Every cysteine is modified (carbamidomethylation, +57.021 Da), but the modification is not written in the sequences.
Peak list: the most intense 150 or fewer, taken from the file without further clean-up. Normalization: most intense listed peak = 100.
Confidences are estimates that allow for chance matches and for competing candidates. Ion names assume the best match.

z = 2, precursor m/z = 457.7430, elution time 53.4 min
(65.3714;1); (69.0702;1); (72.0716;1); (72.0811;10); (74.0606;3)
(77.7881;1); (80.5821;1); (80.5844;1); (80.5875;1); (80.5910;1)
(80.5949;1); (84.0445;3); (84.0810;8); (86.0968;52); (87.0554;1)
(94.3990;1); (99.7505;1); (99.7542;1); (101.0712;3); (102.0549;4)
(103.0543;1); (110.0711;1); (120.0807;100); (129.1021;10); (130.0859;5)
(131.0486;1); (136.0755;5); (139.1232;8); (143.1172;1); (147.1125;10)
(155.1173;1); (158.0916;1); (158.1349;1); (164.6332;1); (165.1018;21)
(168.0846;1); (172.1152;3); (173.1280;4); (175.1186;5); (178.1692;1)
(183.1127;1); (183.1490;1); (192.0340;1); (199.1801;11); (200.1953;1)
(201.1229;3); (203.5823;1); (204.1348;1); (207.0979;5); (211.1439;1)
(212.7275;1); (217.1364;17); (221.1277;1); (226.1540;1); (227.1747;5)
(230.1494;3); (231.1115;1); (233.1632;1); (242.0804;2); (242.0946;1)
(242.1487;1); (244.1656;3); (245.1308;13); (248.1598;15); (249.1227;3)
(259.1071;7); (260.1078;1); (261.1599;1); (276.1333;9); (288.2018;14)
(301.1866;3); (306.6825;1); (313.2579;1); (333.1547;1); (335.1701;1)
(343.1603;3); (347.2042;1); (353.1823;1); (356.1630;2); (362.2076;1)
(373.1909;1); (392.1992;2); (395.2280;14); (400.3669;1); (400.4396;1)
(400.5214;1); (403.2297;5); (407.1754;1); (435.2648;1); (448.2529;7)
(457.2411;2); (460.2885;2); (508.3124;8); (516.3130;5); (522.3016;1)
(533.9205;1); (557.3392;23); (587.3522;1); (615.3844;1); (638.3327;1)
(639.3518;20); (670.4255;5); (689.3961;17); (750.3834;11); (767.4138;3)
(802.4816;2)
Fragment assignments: 147.1125 (y1) | 248.1598 (y2) | 395.2280 (y3) | 508.3124 (y4) | 639.3518 (y5) | 767.4138 (y6) | 276.1333 (b2) | 407.1754 (b3) | 129.1021 (y1-18) | 130.0859 (y1-17) | 230.1494 (y2-18) | 750.3834 (y6-17) | 259.1071 (b2-17) | 217.1364 (ML-28 internal) | 221.1277 (FT-28 internal) | 231.1115 (FT-18 internal) | 233.1632 (LF-28 internal) | 245.1308 (ML internal) | 249.1227 (FT internal) | 260.1078 (QM internal) | 261.1599 (LF internal) | 362.2076 (LFT internal) | 373.1909 (QML internal) | 392.1992 (MLF internal) | 74.0606 (T immonium) | 84.0445 (Q-17 immonium) | 84.0810 (K-17 immonium) | 86.0968 (L/I immonium) | 101.0712 (Q immonium) | 120.0807 (F immonium)
Proposed peptide: FQMLFTK - firm
Mods: none | Error: -1.9 ppm | Bond coverage: 6 of 6
Probably co-isolated: LILQFGPK, charge 2, m/z 458.29; its peaks: 227.1747 (b2) | 244.1656 (y2) | 301.1866 (y3) | 448.2529 (y4) | 615.3844 (b5) | 689.3961 (y6) | 802.4816 (y7)

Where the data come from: The biological material was derived from Schistosoma mansoni. Sample conditions: material: esophageal fragment of adult worm; time: adult, 45 days after mouse infection. Protease: trypsin. Instrument: Q Exactive HF.